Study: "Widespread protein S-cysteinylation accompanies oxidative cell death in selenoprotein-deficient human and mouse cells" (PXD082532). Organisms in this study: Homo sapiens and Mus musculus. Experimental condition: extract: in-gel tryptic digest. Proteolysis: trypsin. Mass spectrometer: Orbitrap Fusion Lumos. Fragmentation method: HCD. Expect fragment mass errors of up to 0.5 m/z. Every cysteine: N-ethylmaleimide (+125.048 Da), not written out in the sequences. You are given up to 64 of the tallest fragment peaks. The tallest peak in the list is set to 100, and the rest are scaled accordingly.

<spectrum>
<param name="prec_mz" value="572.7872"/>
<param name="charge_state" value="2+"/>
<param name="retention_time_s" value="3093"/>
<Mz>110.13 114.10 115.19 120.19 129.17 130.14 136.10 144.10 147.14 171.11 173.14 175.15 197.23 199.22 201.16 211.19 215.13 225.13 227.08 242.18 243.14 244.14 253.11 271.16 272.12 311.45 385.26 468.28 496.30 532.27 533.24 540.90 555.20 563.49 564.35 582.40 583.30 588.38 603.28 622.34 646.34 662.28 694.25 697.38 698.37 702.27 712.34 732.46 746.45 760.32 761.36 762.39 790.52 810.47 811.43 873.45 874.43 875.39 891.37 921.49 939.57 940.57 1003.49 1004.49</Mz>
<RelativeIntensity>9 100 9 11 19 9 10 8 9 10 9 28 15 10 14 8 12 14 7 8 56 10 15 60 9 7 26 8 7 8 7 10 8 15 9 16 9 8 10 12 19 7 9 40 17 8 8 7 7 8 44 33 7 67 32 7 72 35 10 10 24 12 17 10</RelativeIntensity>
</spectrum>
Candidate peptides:
1. (ac)-VELDNM(ox)PLR: likely
Measured neutral mass: 1143.560 Da
Fragment matches:
- y1 +R, 175.15
- y3 +PL, 385.26
- y4 +M(ox), 532.27
- y5 +N, 646.34
- y6 +D, 761.36
- y7 +L, 874.43
- y8 +E, 1003.49
- b2 +(ac)-VE, 271.16
- b6, 760.32
- b2-H2O, 253.11
- a1, 114.10
- a2, 243.14
- y7 isotope, 875.39
- y8 isotope, 1004.49